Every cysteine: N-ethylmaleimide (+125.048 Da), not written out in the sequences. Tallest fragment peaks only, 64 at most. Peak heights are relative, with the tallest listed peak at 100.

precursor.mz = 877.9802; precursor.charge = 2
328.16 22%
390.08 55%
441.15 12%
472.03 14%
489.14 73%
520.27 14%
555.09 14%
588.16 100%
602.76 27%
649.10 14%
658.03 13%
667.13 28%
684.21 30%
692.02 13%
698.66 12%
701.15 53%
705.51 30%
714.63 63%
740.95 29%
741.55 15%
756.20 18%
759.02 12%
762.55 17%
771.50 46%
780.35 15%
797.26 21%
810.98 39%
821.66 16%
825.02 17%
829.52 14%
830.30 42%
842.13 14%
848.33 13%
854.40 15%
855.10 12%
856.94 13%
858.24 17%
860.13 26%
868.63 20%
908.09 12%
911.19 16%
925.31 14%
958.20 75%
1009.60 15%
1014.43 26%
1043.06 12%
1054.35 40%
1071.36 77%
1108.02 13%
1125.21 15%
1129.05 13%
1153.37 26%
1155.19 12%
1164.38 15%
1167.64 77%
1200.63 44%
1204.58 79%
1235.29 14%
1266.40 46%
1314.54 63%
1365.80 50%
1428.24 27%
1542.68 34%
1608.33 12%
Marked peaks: 390.08 -> y3; 489.14 -> y4; 588.16 -> y5; 701.15 -> y6; 830.30 -> y7; 958.20 -> y8; 1071.36 -> y9; 1200.63 -> y10; 1314.54 -> y11; 658.03 -> y11(2+); 714.63 -> y12(2+); 1542.68 -> y13; 328.16 -> b3; 441.15 -> b4; 555.09 -> b5; 684.21 -> b6; 797.26 -> b7; 925.31 -> b8; 1054.35 -> b9; 1167.64 -> b10; 1266.40 -> b11; 1365.80 -> b12; 472.03 -> y4-NH3; 667.13 -> b6-NH3; 780.35 -> b7-NH3
Putative peptide: IVDINEIQEIVVNEK, probability 99%
Modified residues: none
Formula: C77H131N19O27
Monoisotopic mass: 1753.9462 Da
Matched intensity: 58%
Bonds covered: 11 of 14

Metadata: The proteins underwent trypsin digestion. The measurements used Orbitrap Fusion Lumos as the mass spectrometer and CID for fragmentation. Fragments were measured at unit resolution, so match them within 0.5 m/z.